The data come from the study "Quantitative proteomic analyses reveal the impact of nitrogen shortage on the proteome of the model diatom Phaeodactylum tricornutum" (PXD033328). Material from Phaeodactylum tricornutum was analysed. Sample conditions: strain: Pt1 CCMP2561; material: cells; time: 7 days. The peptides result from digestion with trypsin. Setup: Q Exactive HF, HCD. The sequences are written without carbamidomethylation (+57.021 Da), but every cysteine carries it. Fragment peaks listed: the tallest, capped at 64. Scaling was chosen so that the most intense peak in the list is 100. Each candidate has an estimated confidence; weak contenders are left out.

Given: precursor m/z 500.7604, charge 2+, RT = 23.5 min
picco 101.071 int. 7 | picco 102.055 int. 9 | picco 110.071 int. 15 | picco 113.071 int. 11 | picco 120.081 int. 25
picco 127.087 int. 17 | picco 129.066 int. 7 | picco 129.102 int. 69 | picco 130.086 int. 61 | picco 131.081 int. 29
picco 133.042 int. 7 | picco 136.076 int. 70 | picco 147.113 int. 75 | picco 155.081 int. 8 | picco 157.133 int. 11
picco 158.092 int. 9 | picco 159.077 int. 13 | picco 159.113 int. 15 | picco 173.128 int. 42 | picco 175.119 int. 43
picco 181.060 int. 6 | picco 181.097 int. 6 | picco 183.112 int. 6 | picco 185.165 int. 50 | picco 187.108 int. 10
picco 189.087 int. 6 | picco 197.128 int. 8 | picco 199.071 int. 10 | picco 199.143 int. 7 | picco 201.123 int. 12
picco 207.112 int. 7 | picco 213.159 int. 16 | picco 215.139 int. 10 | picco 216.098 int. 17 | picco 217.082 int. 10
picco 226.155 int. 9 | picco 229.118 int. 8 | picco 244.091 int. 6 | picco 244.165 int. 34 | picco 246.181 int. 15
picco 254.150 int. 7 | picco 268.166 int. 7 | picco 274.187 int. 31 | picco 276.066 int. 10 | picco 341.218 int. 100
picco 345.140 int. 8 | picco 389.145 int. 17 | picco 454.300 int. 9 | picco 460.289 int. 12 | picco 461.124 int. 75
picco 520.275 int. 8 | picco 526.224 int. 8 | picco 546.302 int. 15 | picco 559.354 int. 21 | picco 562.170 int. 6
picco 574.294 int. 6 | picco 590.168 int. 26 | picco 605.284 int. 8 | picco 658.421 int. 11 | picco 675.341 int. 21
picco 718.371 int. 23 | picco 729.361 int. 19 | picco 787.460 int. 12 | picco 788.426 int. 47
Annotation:
y1-H2O	129.102
y1-NH3	130.086
a2	131.081
Imm-C(cam)	133.042
y1	147.113
b2	159.077
y2-H2O	226.155
y2	244.165
b3-H2O	254.150
y3	341.218
ICD internal	389.145
y4	454.300
y6	729.361
Match: ASICDIPPK
Confidence: 0.99
Modified residues: only the fixed ones; Theoretical neutral mass: 999.5059 Da; Precursor mass error: +0.3 ppm; Backbone bonds with an ion: 6 of 8; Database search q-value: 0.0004; Measured neutral mass: 999.506 Da